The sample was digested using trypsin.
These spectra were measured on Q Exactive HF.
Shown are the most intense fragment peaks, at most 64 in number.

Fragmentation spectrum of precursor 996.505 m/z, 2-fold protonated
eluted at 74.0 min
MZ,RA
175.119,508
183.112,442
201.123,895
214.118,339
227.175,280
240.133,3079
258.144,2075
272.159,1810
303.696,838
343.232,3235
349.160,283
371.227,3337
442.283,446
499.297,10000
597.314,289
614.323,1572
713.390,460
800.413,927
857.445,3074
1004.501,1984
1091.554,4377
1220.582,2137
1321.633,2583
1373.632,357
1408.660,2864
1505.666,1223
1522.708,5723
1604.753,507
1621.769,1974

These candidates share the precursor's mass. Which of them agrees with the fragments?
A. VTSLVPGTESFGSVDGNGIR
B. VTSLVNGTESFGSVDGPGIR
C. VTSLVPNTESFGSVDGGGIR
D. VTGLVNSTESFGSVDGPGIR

Best fit: D

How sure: confident, 99%
Matched peaks:
mz,ion
175.12,y1
183.11,b2-H2O
201.12,b2
214.12,int VN
240.13,b3-H2O
258.14,b3
272.16,int TGL
343.23,a4
371.23,b4
442.28,y4
499.30,y5
614.32,y6
713.39,y7
800.41,y8
857.45,y9
1004.50,y10
1091.55,y11
1220.58,y12
1321.63,y13
1408.66,y14
1505.67,y15-NH3
1522.71,y15
1604.75,y16-NH3
1621.77,y16